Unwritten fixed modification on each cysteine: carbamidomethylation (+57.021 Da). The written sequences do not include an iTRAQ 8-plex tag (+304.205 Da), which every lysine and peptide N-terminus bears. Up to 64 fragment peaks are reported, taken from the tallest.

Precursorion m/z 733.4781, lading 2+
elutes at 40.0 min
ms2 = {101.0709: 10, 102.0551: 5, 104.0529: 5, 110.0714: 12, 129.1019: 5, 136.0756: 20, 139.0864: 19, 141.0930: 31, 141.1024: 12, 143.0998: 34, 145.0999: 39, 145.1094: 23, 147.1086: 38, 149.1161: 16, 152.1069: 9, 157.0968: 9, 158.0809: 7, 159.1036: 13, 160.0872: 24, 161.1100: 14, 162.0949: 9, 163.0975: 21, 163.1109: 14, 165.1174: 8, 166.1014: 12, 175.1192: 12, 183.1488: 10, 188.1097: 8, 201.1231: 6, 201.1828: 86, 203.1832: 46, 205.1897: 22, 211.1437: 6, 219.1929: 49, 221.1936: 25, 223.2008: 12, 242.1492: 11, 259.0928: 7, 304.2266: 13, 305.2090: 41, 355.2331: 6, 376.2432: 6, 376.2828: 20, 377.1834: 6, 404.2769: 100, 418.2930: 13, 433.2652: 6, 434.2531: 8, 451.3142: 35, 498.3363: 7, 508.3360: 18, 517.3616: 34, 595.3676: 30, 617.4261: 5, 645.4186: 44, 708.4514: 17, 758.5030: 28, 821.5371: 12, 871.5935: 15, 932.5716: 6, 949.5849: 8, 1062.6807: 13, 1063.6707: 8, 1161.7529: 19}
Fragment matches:
immonium Q: 101.0709
tag ion: 305.2090
LQL internal: 355.2331
a1: 376.2828
b1: 404.2769
y1: 451.3142
y2: 508.3360
b2: 517.3616
y3: 595.3676
a3: 617.4261
b3: 645.4186
y4: 708.4514
b4: 758.5030
y5: 821.5371
b5: 871.5935
y6-NH3: 932.5716
y6: 949.5849
y7: 1062.6807
Suggested sequence: VLQLISGK
Conf.: 99%
Competing matches: none
Modifications: only the fixed ones; Chemical formula: C53[13C]14H120N16[15N]2O17; Theoretical neutral mass: 1464.9489 Da; Error: -5.0 ppm; Matched intensity: 36%; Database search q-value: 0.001; Order not fixed by the main ion series: none

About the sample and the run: The analysed material came from Microcystis aeruginosa. The sample: strain: FACHB-905; material: cells; medium: BG-11 with varied phosphorus; time: 7 days; mixed conditions: phosphorus 5.4 mg/L (2 replicates), 0.054 mg/L (3 replicates), 0 mg/L (3 replicates); fraction: SCX fraction 7. The proteins were cleaved with trypsin. Precursors were fragmented using HCD; instrument: Q Exactive HF.